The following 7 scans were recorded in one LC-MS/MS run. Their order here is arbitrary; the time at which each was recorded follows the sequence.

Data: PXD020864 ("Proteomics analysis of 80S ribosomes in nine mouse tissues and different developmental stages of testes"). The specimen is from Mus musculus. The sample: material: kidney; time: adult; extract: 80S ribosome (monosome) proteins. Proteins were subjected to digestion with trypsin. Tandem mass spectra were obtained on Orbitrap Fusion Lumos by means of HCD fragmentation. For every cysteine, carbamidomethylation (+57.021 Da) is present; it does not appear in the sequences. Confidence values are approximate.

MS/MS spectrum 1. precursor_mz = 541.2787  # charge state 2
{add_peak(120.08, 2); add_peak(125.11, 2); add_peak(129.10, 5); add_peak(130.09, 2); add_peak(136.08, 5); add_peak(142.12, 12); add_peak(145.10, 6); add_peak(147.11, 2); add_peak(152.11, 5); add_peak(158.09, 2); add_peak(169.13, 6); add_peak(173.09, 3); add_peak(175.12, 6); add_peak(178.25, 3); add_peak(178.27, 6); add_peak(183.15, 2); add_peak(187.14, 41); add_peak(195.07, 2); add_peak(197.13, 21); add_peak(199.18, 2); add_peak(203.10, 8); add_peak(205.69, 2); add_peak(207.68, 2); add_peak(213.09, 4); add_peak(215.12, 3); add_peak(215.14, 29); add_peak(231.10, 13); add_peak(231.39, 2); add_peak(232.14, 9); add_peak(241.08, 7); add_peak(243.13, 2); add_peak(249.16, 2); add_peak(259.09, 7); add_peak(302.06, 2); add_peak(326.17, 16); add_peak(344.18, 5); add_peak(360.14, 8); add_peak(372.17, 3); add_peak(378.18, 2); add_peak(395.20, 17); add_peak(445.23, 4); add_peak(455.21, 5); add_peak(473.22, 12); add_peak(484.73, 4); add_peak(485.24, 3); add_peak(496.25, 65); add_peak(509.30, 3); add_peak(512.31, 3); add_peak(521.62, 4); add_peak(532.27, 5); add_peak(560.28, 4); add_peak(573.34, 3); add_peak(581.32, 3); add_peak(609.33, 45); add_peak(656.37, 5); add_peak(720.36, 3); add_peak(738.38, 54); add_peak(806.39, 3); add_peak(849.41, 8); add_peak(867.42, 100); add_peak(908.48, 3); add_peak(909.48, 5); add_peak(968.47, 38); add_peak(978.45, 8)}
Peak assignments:
- 175.12: y1
- 232.14: y2
- 395.20: y3
- 496.25: y4
- 609.33: y5
- 738.38: y6
- 867.42: y7
- 968.47: y8
- 484.73: y8++
- 215.14: b2
- 344.18: b3
- 473.22: b4
- 158.09: y1-NH3
- 215.12: y2-NH3
- 720.36: y6-H2O
- 849.41: y7-H2O
- 197.13: b2-H2O
- 326.17: b3-H2O
- 455.21: b4-H2O
- 187.14: a2
- 445.23: a4
- 532.27: precursor-H2O++
- 203.10: internal-TE-CO
- 213.09: internal-TE-H2O
- 231.10: internal-TE
- 241.08: internal-EE-H2O
- 259.09: internal-EE
- 360.14: internal-TEE
- 372.17: internal-EEI
- 136.08: imm Y
Peptide: LTEEITYGR 99%
Retention time: 35.5 min

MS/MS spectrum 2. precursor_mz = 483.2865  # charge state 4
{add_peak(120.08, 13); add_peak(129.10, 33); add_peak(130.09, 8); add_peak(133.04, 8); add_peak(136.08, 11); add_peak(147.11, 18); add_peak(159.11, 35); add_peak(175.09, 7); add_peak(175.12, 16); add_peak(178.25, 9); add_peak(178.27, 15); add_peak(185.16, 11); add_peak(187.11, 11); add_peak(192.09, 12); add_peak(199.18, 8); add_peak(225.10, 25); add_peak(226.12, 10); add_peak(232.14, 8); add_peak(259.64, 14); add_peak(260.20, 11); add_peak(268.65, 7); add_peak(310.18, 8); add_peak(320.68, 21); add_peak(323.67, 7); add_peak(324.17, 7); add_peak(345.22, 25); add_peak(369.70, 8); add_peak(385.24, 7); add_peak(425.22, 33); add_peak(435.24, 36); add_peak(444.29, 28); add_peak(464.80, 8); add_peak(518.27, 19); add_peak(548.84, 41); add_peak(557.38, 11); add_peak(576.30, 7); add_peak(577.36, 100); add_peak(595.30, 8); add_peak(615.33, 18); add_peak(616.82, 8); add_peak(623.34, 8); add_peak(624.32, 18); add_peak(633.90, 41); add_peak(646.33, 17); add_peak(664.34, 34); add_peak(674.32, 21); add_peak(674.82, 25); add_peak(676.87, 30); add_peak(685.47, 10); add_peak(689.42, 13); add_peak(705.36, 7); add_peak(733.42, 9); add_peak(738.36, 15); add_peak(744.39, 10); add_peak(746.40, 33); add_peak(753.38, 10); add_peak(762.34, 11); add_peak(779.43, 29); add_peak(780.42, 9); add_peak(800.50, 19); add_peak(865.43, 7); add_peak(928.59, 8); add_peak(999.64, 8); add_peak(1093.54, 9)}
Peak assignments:
- 175.12: y1
- 232.14: y2
- 345.22: y3
- 444.29: y4
- 557.38: y5
- 685.47: y6
- 800.50: y7
- 928.59: y8
- 464.80: y8++
- 999.64: y9
- 548.84: y10++
- 577.36: y11++
- 385.24: y11+++
- 633.90: y12++
- 225.10: b2
- 435.24: b4
- 268.65: b5++
- 664.34: b6
- 623.34: b12++
- 689.42: y13-NH3++
- 518.27: b5-H2O
- 259.64: b5-H2O++
- 646.33: b6-H2O
- 323.67: b6-H2O++
- 226.12: internal-GPA
Peptide: HSPLTQLGPAKDKLVIGR 99%
Retention time: 38.5 min

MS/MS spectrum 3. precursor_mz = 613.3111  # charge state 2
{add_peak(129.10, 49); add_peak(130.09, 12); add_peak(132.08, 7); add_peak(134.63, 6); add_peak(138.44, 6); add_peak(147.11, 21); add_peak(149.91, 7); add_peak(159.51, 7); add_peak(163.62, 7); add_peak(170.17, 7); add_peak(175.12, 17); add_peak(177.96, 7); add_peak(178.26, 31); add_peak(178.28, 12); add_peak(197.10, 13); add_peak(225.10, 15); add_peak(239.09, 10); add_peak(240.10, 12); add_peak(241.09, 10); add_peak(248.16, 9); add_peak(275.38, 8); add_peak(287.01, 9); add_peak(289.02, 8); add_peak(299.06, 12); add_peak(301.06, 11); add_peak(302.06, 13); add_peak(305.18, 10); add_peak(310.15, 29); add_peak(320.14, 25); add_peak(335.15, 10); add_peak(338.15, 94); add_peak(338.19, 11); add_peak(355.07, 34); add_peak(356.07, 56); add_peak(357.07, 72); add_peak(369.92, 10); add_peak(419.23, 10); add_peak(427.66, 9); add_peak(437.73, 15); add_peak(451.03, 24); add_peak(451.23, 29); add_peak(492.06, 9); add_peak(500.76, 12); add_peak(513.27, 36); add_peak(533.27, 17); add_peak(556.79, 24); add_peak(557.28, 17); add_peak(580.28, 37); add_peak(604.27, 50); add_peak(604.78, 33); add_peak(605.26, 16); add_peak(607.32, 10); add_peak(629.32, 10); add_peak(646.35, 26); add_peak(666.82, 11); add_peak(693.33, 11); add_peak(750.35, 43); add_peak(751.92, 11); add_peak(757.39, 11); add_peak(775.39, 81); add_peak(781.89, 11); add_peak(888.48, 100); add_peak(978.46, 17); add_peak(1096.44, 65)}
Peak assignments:
- 147.11: y1
- 248.16: y2
- 305.18: y3
- 419.23: y4
- 533.27: y5
- 646.35: y6
- 775.39: y7
- 888.48: y8
- 513.27: y9++
- 556.79: y10++
- 338.15: b3
- 451.23: b4
- 580.28: b5
- 978.46: b9
- 129.10: y1-H2O
- 130.09: y1-NH3
- 629.32: y6-NH3
- 757.39: y7-H2O
- 320.14: b3-H2O
- 310.15: a3
- 197.10: internal-SH-CO
- 225.10: internal-SH
Peptide: (ac)-ASHLELNNGTK 99%
Retention time: 29.6 min

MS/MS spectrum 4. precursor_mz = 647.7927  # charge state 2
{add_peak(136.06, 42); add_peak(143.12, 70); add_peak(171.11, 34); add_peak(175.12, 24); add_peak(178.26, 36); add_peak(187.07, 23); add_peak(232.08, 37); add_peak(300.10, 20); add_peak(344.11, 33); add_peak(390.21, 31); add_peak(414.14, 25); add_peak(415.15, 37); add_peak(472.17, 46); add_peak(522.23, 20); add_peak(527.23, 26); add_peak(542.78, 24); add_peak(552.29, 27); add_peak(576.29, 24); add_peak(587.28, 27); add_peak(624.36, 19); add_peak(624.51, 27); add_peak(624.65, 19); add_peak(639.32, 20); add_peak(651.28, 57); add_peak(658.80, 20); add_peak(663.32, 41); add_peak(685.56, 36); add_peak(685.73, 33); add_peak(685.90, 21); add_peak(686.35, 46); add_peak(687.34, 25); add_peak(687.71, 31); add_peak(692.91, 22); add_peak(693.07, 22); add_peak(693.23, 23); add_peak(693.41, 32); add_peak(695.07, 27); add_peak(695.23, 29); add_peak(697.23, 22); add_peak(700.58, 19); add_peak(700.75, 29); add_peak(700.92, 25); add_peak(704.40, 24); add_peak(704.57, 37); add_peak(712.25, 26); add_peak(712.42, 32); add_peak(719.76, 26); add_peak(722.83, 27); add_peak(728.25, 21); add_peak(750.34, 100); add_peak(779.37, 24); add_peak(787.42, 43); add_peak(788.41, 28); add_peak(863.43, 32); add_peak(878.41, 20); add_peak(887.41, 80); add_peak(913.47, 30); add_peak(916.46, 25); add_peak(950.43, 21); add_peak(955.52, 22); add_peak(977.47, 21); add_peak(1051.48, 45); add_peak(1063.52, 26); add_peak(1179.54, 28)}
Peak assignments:
- 175.12: y1
- 522.23: y4
- 651.28: y5
- 750.34: y6
- 863.43: y7
- 977.47: y8
- 187.07: b2
- 587.28: y5-CH4SO
- 913.47: y8-CH4SO
- 300.10: b3-H2O
- 414.14: b4-H2O
- 527.23: b5-H2O
Peptide: EGMNIVEAM(ox)ER 99%
Retention time: 38.5 min

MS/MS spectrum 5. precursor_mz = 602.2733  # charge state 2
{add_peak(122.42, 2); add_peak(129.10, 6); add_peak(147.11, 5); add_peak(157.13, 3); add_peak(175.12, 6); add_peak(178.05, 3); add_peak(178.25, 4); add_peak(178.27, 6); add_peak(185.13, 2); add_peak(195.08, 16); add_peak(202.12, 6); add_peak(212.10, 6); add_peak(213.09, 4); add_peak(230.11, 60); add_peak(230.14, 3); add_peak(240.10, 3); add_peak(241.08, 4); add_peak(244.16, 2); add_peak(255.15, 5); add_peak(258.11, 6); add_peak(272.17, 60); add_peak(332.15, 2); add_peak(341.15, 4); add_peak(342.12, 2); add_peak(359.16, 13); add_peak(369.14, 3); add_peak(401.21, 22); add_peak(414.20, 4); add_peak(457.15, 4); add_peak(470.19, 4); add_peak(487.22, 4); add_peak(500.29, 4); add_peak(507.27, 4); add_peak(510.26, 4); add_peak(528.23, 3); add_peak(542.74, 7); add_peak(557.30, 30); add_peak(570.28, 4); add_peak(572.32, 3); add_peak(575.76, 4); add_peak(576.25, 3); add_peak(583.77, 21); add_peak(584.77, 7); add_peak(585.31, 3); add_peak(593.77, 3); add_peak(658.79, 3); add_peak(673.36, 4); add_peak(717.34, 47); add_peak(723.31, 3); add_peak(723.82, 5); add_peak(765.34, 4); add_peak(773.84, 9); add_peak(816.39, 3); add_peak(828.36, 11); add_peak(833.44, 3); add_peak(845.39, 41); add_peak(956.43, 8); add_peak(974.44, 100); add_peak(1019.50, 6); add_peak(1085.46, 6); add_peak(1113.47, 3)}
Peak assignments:
- 175.12: y1
- 272.17: y2
- 401.21: y3
- 500.29: y4
- 557.30: y5
- 717.34: y6
- 845.39: y7
- 974.44: y8
- 230.11: b2
- 359.16: b3
- 487.22: b4
- 255.15: y2-NH3
- 828.36: y7-NH3
- 414.20: y7-H2O++
- 956.43: y8-H2O
- 1085.46: y9-NH3
- 542.74: y9-H2O++
- 212.10: b2-H2O
- 213.09: b2-NH3
- 341.15: b3-H2O
- 470.19: b4-NH3
- 202.12: a2
- 240.10: internal-QE-H2O
- 258.11: internal-QE
Peptide: TQEQCGVEPR 99%
Retention time: 11.2 min

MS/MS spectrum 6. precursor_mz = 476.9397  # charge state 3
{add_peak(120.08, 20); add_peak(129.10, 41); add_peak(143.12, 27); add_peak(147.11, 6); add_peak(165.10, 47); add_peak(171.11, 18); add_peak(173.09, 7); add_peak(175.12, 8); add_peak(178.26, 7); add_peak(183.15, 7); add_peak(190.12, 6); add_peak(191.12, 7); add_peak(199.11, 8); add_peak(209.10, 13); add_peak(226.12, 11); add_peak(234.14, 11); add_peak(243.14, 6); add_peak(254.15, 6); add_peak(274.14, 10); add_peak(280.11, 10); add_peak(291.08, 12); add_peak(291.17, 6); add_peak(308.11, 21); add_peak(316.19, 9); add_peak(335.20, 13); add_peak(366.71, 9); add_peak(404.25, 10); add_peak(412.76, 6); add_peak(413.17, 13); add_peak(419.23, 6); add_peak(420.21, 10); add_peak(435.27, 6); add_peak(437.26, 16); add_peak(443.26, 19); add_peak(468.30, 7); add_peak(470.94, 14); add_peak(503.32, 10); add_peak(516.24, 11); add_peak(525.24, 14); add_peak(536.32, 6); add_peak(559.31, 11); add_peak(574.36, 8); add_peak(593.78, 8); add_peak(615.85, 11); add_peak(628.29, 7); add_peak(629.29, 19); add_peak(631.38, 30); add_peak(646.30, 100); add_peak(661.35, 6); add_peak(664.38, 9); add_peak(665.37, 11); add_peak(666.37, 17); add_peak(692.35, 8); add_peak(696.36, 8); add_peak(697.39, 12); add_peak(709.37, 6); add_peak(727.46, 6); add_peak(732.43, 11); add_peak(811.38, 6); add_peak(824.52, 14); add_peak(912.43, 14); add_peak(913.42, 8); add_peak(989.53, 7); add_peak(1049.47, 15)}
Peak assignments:
- 147.11: y1
- 404.25: y3
- 503.32: y4
- 574.36: y5
- 631.38: y6
- 316.19: y6++
- 732.43: y7
- 366.71: y7++
- 989.53: y10
- 559.31: y11++
- 615.85: y12++
- 664.38: y13++
- 443.26: y13+++
- 199.11: b2
- 697.39: b7
- 129.10: y1-H2O
- 419.23: b9-H2O++
- 171.11: a2
- 470.94: precursor-H2O+++
Peptide: TPIKDAATGAVKEK 99%
Retention time: 13.7 min

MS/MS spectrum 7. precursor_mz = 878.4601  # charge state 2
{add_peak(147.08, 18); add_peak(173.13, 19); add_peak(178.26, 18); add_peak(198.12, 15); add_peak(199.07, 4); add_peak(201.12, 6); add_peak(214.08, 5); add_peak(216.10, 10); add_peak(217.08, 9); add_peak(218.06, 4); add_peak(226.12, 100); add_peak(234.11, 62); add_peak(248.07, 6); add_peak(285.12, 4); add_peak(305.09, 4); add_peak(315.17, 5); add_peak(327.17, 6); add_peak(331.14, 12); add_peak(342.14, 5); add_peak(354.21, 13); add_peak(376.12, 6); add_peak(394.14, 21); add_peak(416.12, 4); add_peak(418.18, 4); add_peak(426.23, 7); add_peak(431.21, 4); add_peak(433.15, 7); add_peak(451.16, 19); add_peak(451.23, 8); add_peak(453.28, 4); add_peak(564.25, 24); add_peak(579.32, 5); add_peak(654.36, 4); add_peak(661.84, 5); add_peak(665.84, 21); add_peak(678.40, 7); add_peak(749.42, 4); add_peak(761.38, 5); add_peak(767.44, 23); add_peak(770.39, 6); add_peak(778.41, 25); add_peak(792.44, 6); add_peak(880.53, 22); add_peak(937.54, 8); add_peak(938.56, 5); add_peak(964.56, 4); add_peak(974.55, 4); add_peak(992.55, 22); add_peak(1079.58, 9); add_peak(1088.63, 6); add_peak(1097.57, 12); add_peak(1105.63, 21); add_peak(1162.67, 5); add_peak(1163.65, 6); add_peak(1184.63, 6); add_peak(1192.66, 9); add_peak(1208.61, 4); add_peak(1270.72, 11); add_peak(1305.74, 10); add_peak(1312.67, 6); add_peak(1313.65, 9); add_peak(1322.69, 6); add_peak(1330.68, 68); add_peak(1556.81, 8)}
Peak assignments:
- 147.08: y1
- 234.11: y2
- 394.14: y3
- 451.16: y4
- 564.25: y5
- 1330.68: y12
- 665.84: y12++
- 778.41: y14++
- 201.12: b2
- 426.23: b4
- 992.55: b9
- 1079.58: b10
- 1192.66: b11
- 1305.74: b12
- 216.10: y2-H2O
- 217.08: y2-NH3
- 376.12: y3-H2O
- 433.15: y4-H2O
- 1312.67: y12-H2O
- 1313.65: y12-NH3
- 974.55: b9-H2O
- 173.13: a2
- 964.56: a9
- 198.12: internal-PQ-CO
- 218.06: internal-GC
- 226.12: internal-PQ
- 248.07: internal-CS
- 305.09: internal-GCS
- 315.17: internal-NSI
- 331.14: internal-LGC
- 354.21: internal-PQK
- 418.18: internal-LGCS
- 451.23: internal-PQPQ
- 453.28: internal-PQKV
- 654.36: internal-PQKVNS
- 678.40: internal-PQPQKV
Peptide: SLPQPQKVNSILGCSQ 90%
Retention time: 54.4 min